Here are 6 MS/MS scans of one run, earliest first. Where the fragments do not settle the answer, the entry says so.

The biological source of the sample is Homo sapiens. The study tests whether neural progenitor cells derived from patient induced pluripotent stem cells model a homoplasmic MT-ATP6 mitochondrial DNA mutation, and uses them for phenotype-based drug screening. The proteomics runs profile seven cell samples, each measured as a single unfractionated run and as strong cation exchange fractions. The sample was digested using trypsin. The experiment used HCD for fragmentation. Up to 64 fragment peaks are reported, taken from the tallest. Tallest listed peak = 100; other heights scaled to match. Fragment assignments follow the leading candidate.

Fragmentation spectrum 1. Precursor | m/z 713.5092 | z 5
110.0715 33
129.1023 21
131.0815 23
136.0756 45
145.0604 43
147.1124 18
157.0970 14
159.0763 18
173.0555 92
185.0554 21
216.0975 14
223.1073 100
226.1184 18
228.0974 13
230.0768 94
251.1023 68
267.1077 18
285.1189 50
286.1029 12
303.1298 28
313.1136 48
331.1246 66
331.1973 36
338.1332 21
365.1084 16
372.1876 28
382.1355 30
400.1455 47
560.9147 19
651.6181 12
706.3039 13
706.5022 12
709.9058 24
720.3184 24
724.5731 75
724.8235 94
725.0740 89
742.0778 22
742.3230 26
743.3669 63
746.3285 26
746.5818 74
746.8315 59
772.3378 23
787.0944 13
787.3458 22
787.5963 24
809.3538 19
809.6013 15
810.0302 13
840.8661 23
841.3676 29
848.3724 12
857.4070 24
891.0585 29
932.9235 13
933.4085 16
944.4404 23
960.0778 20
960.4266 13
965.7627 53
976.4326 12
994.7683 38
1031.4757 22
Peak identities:
y1	147.1124
y3	331.1973
y7	743.3669
y7(2+)	372.1876
y8	857.4070
y9	944.4404
y10	1031.4757
y15(2+)	772.3378
y16(2+)	840.8661
y16(3+)	560.9147
y18(2+)	932.9235
y26(3+)	933.4085
y27(3+)	965.7627
y28(3+)	994.7683
b2	173.0555
b3	230.0768
b4	331.1246
y1-H2O	129.1023
y3-H2O(2+)	157.0970
b4-H2O	313.1136
b5-H2O	400.1455
a2	145.0604
a4	303.1298
precursor-NH3(5+)	709.9058
int. GT-CO	131.0815
int. GT	159.0763
int. GGT	216.0975
int. SY-CO	223.1073
int. PQ	226.1184
int. SY	251.1023
int. SYS	338.1332
immonium H	110.0715
immonium Y	136.0756
y16(2+) M+1	841.3676
Proposed peptide: DGGTSYSPQENSHNHSALHSSNSHSSNPSNNPSK at M+1 - 65% or DGGTSYSPQENSHN[+0.9840]HSALHSSNSHSSNPSNNPSK - 10% or DGGTSYSPQEN[+0.9840]SHNHSALHSSNSHSSNPSNNPSK - 10% or something else - 15%
From protein: WW domain-containing adapter protein with coiled-coil (WAC, Q9BTA9)
Species: Homo sapiens

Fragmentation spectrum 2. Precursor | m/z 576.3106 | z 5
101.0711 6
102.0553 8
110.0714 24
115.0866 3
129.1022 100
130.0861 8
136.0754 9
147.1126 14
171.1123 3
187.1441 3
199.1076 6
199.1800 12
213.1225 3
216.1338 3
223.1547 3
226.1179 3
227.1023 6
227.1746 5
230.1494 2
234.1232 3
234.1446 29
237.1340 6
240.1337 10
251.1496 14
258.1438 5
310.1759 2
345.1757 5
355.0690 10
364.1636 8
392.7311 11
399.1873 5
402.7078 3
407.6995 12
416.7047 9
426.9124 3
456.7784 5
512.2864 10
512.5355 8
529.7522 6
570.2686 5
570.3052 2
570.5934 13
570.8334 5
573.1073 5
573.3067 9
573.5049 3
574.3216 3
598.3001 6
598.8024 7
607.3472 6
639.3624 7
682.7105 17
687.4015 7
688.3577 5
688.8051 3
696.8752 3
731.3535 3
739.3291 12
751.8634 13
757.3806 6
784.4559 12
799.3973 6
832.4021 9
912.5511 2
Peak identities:
y1	147.1126
y2	234.1446
y6	687.4015
y7	784.4559
y7(2+)	392.7311
y8	912.5511
y8(2+)	456.7784
y10(2+)	570.8334
y11(2+)	639.3624
y12(2+)	696.8752
y15(3+)	574.3216
y16(3+)	607.3472
y18(3+)	682.7105
b2	258.1438
b3	345.1757
b6	731.3535
b7	832.4021
b7(2+)	416.7047
b9(2+)	529.7522
y1-H2O	129.1022
y1-NH3	130.0861
y2-H2O	216.1338
y12-NH3(2+)	688.3577
b2-H2O	240.1337
b7-H2O(2+)	407.6995
a2	230.1494
int. TP-CO	171.1123
int. TP	199.1076
int. PE	227.1023
int. HV	237.1340
immonium E	102.0553
immonium H	110.0714
Proposed peptide: KESKEETPEVTKVN[+0.9840]HVEKPPKVESK - 98%
From protein: Microtubule-associated protein 1B (MAP1B, P46821)
Species: Homo sapiens

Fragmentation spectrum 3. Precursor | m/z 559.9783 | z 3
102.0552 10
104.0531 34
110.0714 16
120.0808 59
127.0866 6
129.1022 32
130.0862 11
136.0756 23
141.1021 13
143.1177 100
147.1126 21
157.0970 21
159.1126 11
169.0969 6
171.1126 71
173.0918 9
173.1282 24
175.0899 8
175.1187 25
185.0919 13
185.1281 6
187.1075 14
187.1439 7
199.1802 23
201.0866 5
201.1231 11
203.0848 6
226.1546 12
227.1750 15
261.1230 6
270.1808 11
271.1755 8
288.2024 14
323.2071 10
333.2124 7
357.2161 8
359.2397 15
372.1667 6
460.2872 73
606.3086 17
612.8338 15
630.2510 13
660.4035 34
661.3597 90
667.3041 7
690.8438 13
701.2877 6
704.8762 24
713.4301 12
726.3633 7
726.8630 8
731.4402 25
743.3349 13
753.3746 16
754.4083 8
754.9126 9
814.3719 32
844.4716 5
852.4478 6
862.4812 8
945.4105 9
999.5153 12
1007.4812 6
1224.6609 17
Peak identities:
y1	147.1126
y3	333.2124
y6	606.3086
y7	753.3746
y8	852.4478
y9	999.5153
y11	1224.6609
y11(2+)	612.8338
y12(2+)	661.3597
y13(2+)	704.8762
y14(2+)	754.4083
b2	171.1126
b3	270.1808
b4	357.2161
y1-H2O	129.1022
y1-NH3	130.0862
a2	143.1177
int. SP-CO	157.0970
int. VS-CO	159.1126
int. VS-H2O	169.0969
int. SP	185.0919
int. VS	187.1075
int. PK	226.1546
int. PPK	323.2071
immonium E	102.0552
immonium F	120.0808
y14(2+) M+1	754.9126
Proposed peptide: AVVSPPKFVFGSESVK - 99%

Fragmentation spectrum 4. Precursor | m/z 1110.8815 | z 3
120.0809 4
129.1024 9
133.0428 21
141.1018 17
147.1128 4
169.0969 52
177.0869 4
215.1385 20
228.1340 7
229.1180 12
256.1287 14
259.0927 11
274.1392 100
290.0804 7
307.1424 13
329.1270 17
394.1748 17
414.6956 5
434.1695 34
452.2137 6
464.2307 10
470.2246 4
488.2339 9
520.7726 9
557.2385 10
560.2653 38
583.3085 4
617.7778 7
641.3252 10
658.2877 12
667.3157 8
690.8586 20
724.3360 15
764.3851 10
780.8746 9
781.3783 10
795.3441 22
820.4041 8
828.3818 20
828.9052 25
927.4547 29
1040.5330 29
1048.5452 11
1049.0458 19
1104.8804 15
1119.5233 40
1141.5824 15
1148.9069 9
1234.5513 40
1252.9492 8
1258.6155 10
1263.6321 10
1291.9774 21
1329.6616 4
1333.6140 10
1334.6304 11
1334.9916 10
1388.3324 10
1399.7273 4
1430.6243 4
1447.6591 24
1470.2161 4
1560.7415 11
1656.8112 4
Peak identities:
y1	147.1128
y2	307.1424
y3	394.1748
y4	557.2385
y5	658.2877
y6	795.3441
y9	1119.5233
y9(2+)	560.2653
y10	1234.5513
y10(2+)	617.7778
y11	1333.6140
y11(2+)	667.3157
y12	1447.6591
y12(2+)	724.3360
y13	1560.7415
y13(2+)	780.8746
b7	828.3818
b7(2+)	414.6956
b8	927.4547
b8(2+)	464.2307
b9	1040.5330
b9(2+)	520.7726
b10	1141.5824
b14(2+)	764.3851
b15	1656.8112
b15(2+)	828.9052
b19(2+)	1048.5452
y1-H2O	129.1024
y12-NH3	1430.6243
b12-H2O(2+)	641.3252
b13-H2O(2+)	690.8586
precursor-NH3(3+)	1104.8804
int. LT	215.1385
int. LN	228.1340
int. VE	229.1180
int. EE	259.0927
immonium C(cam)	133.0428
y13(2+) M+1	781.3783
b19(2+) M+1	1049.0458
Proposed peptide: REEEANVVLTGTVEEILNVDPVQHTYSC[+57.0215]K at M+1 - 90%
From protein: Agrin (AGRN, O00468)
Species: Homo sapiens

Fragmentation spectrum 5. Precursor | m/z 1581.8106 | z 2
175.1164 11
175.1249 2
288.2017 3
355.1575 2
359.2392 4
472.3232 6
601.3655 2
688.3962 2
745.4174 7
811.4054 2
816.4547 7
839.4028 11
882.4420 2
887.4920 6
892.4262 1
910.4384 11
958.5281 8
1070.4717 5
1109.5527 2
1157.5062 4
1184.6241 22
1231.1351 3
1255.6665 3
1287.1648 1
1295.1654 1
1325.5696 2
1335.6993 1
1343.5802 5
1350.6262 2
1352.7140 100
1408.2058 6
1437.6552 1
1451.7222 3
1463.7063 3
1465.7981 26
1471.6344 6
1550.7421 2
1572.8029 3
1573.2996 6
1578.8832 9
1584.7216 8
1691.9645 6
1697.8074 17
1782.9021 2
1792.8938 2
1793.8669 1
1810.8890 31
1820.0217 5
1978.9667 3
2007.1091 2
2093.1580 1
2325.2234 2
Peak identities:
y1	175.1164
y2	288.2017
y3	359.2392
y4	472.3232
y5	601.3655
y6	688.3962
y7	745.4174
y8	816.4547
y9	887.4920
y10	958.5281
y12	1184.6241
y13	1255.6665
y14	1352.7140
y15	1465.7981
y16	1578.8832
y17	1691.9645
y18	1820.0217
y23(2+)	1231.1351
y24(2+)	1295.1654
y26(2+)	1408.2058
y27(2+)	1451.7222
b7	839.4028
b8	910.4384
b9	1070.4717
b10	1157.5062
b11	1343.5802
b12	1471.6344
b13	1584.7216
b14	1697.8074
b15	1810.8890
b17	1978.9667
b8-H2O	892.4262
b11-H2O	1325.5696
b15-H2O	1792.8938
b15-NH3	1793.8669
a7	811.4054
a8	882.4420
a15	1782.9021
precursor-H2O(2+)	1572.8029
precursor-NH3(2+)	1573.2996
int. PEQ	355.1575
Proposed peptide: FLSPEQHAC[+57.0215]SWQLLLPAPEAAAGSELALR - 99%
From protein: Fibroblast growth factor-binding protein 3 (FGFBP3, Q8TAT2)
Species: Homo sapiens

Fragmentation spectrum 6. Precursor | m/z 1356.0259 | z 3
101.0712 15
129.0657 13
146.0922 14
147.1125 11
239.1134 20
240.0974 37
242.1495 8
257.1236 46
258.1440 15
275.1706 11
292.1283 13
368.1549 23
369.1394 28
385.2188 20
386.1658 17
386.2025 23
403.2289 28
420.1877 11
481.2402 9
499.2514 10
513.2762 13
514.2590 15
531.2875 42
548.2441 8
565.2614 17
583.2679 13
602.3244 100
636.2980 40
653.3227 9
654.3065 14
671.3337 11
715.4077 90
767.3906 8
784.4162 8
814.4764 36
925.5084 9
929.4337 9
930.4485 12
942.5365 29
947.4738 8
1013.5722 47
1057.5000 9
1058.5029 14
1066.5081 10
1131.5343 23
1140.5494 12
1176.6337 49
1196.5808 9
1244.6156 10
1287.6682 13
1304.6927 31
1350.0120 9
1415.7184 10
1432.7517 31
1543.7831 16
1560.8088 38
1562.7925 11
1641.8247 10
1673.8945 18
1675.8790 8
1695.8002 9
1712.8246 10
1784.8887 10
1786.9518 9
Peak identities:
y1	147.1125
y2	275.1706
y3	403.2289
y4	531.2875
y5	602.3244
y6	715.4077
y7	814.4764
y8	942.5365
y9	1013.5722
y10	1176.6337
y11	1304.6927
y12	1432.7517
y13	1560.8088
y14	1673.8945
b2	257.1236
b3	386.1658
b4	499.2514
b6	671.3337
b7	784.4162
b8	947.4738
b14	1712.8246
b17(2+)	1066.5081
b19(2+)	1196.5808
y2-NH3	258.1440
y3-H2O	385.2188
y3-NH3	386.2025
y4-H2O	513.2762
y4-NH3	514.2590
y8-NH3	925.5084
y11-NH3	1287.6682
y12-NH3	1415.7184
y13-NH3	1543.7831
b2-H2O	239.1134
b2-NH3	240.0974
b3-H2O	368.1549
b3-NH3	369.1394
b4-H2O	481.2402
b5-NH3	583.2679
b6-H2O	653.3227
b6-NH3	654.3065
b7-NH3	767.3906
b8-NH3	930.4485
b9-NH3	1058.5029
b14-NH3	1695.8002
b17-H2O(2+)	1057.5000
b18-NH3(2+)	1131.5343
b20-NH3(2+)	1244.6156
a1	101.0712
precursor-NH3(3+)	1350.0120
int. LQ	242.1495
int. YQ	292.1283
int. QYQ	420.1877
int. QYQQ	548.2441
Proposed peptide: QQELTALYQMQHLQYQQFLIQQQYAQVLAQQQK at M+1 - 75% or something else - 25%